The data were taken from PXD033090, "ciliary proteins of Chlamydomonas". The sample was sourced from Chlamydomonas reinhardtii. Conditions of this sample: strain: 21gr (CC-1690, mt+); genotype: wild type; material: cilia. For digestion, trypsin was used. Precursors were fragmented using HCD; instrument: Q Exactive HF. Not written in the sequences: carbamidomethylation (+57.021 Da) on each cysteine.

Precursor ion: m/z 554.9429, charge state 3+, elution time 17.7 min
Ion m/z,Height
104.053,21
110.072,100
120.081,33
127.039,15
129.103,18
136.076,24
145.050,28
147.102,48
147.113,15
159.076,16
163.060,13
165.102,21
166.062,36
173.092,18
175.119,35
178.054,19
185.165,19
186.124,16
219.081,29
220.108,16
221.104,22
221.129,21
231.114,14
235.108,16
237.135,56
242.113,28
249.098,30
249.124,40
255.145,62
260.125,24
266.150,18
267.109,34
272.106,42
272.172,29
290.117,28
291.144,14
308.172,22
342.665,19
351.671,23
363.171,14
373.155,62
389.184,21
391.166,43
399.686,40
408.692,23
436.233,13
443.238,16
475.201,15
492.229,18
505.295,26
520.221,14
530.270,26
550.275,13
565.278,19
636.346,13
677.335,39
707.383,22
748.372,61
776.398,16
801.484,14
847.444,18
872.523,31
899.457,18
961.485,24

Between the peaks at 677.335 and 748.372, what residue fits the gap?
Gap 71.037: alanine (A), residue mass 71.037.

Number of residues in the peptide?
The peptide has 16 residues.

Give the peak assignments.
175.12 (y1), 443.24 (y4), 530.27 (y5), 677.34 (y6), 748.37 (y7), 847.44 (y8), 961.49 (y9), 267.11 (b2), 565.28 (b6), 351.67 (b7++), 408.69 (b8++), 249.10 (b2-H2O), 342.67 (b7-H2O++), 399.69 (b8-H2O++), 308.17 (internal AVH), 110.07 (imm. H), 120.08 (imm. F)

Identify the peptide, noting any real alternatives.
EHGAAVHNVAFSPNGR
Conf.: 99%